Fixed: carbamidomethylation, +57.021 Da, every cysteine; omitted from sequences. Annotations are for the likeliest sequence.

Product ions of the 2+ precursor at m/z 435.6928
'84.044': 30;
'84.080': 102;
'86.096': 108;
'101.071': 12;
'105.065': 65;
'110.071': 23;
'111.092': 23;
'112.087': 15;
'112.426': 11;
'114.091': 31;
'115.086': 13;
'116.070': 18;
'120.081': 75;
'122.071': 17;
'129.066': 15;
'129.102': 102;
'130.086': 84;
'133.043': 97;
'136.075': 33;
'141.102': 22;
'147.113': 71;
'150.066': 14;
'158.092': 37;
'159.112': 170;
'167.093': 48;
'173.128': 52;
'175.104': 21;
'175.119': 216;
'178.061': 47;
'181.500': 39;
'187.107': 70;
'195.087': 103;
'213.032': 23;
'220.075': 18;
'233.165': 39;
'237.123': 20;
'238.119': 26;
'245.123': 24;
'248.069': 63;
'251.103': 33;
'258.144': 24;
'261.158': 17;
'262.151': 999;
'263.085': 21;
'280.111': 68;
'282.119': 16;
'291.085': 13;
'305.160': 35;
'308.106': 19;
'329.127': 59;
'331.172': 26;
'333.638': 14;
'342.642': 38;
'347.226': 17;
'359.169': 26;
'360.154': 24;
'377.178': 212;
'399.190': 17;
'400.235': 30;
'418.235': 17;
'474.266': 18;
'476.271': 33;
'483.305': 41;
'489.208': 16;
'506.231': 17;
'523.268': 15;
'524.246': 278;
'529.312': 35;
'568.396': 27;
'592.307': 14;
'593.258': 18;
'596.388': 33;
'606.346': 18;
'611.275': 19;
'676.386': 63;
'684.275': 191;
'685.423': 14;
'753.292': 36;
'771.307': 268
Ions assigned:
ion	m/z
y1 +R	175.12
y2 +S	262.15
y3 +N(deam)	377.18
y4 +F	524.25
y5 +C	684.28
y5++	342.64
y6 +S	771.31
b2 +VS	187.11
y1-NH3	158.09
y2-NH3	245.12
y3-H2O	359.17
y3-NH3	360.15
y4-H2O	506.23
y5-H2O++	333.64
y6-H2O	753.29
b3-H2O	329.13
a2	159.11
internal-SC-CO	220.08
internal-SC	248.07
internal-CF-CO	280.11
internal-CF	308.11
R-NH3 immonium	112.09
F immonium	120.08
C(cam) immonium	133.04
Peptide: VSCFN(deam)SR - 99%
PTMs: deamidation on N5
Calculated monoisotopic mass: 869.3702 Da
Matched intensity: 62%
Bond coverage: 6 of 6
Measured neutral mass: 869.371 Da

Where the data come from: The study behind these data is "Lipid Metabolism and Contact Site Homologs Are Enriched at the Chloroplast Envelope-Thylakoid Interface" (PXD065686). Species sampled: Lathyrus oleraceus. Sample conditions: material: chloroplast membrane fraction; extract: sucrose gradient membrane fraction, in-gel tryptic digest. The digestion used trypsin. MS/MS acquired on Orbitrap Eclipse.